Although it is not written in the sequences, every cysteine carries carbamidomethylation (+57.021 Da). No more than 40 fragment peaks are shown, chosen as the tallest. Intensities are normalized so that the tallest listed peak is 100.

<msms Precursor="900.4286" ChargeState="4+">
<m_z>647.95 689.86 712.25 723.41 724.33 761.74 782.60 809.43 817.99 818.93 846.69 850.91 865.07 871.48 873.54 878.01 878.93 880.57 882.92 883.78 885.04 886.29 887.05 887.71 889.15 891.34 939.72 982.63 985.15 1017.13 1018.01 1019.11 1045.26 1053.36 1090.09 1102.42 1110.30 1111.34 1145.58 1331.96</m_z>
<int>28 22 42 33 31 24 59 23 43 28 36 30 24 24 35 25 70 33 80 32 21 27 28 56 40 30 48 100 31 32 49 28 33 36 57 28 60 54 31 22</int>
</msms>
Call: no reliable match
Neutral mass: 3597.685 Da

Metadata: The sample was obtained from Mus musculus. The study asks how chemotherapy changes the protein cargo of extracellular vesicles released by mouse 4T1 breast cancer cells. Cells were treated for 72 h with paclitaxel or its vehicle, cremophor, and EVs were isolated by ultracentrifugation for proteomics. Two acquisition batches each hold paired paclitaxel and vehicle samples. Acquisition instrument: LTQ Orbitrap Elite. Fragment tolerance: 0.5 m/z.